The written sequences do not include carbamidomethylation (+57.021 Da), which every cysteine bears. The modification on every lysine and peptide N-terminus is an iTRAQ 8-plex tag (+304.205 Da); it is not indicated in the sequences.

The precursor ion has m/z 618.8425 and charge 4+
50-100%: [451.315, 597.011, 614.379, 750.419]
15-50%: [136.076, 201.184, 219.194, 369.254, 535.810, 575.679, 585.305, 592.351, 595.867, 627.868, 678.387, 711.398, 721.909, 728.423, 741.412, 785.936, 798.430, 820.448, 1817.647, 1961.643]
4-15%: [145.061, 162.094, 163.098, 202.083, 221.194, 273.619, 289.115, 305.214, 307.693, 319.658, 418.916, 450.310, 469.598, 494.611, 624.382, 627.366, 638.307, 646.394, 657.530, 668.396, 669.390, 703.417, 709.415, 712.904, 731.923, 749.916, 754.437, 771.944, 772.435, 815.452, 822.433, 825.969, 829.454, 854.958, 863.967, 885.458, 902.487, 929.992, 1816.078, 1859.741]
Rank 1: KM[Oxidation]GELATSGASSNYK
Reliability: confident
Lower-ranked matches: none in contention
Calculated mass: 2471.3458 Da
Mass error: -2.0 ppm
Bonds covered: 12 of 14
Residues the ladder does not order: M2-E4
Matched peaks: 451.315 is y1; 614.379 is y2; 307.693 is y2^2; 728.423 is y3; 815.452 is y4; 902.487 is y5; 369.254 is b1^2; 535.810 is b4^2; 592.351 is b5^2; 627.868 is b6^2; 678.387 is b7^2; 721.909 is b8^2; 750.419 is b9^2; 785.936 is b10^2; 829.454 is b11^2; 929.992 is b13^2; 711.398 is y3-NH3; 798.430 is y4-NH3; 885.458 is y5-NH3; 669.390 is b7-H2O^2; 712.904 is b8-H2O^2; 741.412 is b9-H2O^2; 820.448 is b11-H2O^2; 863.967 is b12-H2O^2; 145.061 is internal SG; 202.083 is internal SN; 289.115 is internal SSN; 136.076 is imm. Y; 305.214 is intact tag

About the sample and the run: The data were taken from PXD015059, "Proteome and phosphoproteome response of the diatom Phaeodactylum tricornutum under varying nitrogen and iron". The biological source of the sample is Phaeodactylum tricornutum. The sample: material: cells; fraction: fraction 2. The data come from LTQ Orbitrap Velos.